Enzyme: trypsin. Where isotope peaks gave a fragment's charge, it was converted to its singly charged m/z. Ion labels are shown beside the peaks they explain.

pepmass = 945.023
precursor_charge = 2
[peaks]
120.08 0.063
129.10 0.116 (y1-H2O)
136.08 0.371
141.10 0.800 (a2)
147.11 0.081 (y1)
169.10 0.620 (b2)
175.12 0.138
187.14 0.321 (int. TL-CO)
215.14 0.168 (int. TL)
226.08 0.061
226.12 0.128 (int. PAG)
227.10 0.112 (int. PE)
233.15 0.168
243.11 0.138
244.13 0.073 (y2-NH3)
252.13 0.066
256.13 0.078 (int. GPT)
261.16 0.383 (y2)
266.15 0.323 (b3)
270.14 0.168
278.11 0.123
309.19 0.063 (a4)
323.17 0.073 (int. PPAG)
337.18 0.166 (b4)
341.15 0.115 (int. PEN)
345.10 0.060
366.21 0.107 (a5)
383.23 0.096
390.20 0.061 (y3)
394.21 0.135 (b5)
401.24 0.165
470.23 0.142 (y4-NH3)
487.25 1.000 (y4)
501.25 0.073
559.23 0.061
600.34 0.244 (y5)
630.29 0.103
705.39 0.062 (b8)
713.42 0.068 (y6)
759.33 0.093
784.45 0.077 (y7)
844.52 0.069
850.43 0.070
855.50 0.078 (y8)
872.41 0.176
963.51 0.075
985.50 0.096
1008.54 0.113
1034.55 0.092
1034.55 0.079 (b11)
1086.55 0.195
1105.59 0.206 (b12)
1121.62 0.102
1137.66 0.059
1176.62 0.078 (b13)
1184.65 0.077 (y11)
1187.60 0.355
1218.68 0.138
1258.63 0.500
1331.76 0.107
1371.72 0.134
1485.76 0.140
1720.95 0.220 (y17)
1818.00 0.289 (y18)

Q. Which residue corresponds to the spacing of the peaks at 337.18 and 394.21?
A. A difference of 57.03 is observed; it matches glycine (G), residue mass 57.02.

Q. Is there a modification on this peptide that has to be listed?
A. The answer is no.

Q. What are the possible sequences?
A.
1) APPAGPTLSEIAAILPENK: 99%

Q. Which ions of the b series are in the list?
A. b2, b3, b4, b5, b8, b11, b12 and b13.

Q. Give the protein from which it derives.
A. U5 small nuclear ribonucleoprotein 200 kDa helicase (LOC118278145, A0A9R0E0K4, Spodoptera frugiperda), residues 296 to 314 (other genes whose proteins hold it: 1).